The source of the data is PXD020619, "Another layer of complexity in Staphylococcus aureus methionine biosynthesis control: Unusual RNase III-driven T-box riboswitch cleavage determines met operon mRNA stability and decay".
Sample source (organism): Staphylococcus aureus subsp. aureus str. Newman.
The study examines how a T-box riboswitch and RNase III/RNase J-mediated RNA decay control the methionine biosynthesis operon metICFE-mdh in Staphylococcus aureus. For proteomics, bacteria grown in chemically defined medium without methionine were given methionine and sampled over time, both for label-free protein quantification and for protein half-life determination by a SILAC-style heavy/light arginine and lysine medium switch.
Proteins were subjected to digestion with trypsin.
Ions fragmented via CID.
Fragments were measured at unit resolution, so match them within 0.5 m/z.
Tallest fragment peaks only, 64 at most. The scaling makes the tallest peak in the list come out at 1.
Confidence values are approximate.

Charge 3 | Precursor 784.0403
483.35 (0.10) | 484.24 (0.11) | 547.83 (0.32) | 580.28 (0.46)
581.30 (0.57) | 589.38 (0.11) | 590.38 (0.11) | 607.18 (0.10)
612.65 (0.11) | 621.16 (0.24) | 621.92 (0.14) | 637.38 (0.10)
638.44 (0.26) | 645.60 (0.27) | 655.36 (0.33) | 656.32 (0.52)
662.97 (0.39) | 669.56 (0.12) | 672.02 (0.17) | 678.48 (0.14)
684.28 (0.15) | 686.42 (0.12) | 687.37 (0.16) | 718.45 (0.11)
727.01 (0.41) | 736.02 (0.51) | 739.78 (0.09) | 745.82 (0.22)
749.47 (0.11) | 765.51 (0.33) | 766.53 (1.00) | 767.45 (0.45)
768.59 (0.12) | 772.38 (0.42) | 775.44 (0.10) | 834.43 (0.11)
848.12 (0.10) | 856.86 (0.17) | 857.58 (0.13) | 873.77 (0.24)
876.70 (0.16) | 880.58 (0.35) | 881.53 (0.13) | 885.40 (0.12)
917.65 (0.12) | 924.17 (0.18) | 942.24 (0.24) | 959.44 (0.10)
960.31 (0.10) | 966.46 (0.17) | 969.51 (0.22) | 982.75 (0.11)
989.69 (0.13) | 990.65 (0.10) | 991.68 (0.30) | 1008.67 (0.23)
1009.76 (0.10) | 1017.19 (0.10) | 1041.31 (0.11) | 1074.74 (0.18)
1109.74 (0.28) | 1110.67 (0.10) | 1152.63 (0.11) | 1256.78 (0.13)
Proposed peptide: DSDDATHSHQFTQIEGLVVDK(+8)
Match probability: 99%
Chemical formula: C93[13C]6H152N26[15N]2O38
Monoisotopic mass: 2349.0964 Da
Error: +1.1 ppm
Matched intensity: 42%
Bonds covered: 14 of 20
Species: Staphylococcus aureus
Interpreted peaks:
  547.83 b10^2+
  581.30 y5
  638.44 y6
  662.97 b12-H2O^2+
  672.02 b12^2+
  736.02 b13^2+
  749.47 y7-H2O
  767.45 y7
  768.59 y7 isotope
  856.86 b15^2+
  873.77 y15^2+
  880.58 y8
  881.53 y8 isotope
  885.40 b16^2+
  924.17 y16^2+
  942.24 b17^2+
  966.46 b9
  1008.67 y9
  1009.76 y9 isotope
  1017.19 y18^2+
  1041.31 b19^2+
  1074.74 y19^2+
  1109.74 y10
  1110.67 y10 isotope
  1256.78 y11